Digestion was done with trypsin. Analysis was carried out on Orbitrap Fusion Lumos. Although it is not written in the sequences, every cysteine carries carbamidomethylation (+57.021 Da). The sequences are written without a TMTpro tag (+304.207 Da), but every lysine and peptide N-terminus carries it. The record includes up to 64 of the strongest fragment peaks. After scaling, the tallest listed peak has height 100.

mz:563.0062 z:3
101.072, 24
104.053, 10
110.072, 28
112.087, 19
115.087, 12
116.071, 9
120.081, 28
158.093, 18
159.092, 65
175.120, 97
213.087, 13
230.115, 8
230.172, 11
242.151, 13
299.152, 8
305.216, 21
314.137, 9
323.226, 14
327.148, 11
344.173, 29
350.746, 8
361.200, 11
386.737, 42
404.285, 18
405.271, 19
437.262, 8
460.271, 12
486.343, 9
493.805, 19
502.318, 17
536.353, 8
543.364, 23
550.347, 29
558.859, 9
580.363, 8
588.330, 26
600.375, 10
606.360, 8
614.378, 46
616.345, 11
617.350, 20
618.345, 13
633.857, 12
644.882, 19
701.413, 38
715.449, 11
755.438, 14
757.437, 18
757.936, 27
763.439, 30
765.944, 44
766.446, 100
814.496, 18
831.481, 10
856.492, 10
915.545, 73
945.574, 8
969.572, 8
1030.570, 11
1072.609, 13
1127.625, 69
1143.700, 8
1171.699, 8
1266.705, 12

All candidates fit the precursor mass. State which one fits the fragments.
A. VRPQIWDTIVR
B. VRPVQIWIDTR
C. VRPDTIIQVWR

(C)

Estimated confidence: almost certain, 99%
Ion assignments: 101.072 -> imm Q | 112.087 -> imm R-NH3 | 158.093 -> y(1)-NH3 | 159.092 -> imm W | 175.120 -> y(1) | 213.087 -> int. PD | 242.151 -> int. IQ | 305.216 -> cleaved tag | 314.137 -> int. PDT | 344.173 -> y(2)-NH3 | 361.200 -> y(2) | 386.737 -> b(4)(2+) | 404.285 -> b(1) | 437.262 -> b(5)(2+) | 460.271 -> y(3) | 493.805 -> b(6)(2+) | 543.364 -> b(2)-NH3 | 550.347 -> b(7)(2+) | 588.330 -> y(4) | 614.378 -> b(8)(2+) | 633.857 -> y(10)-NH3(2+) | 701.413 -> y(5) | 755.438 -> b(4)-NH3 | 814.496 -> y(6) | 856.492 -> b(5)-NH3 | 915.545 -> y(7) | 969.572 -> b(6)-NH3 | 1030.570 -> y(8) | 1127.625 -> y(9) | 1266.705 -> y(10)-NH3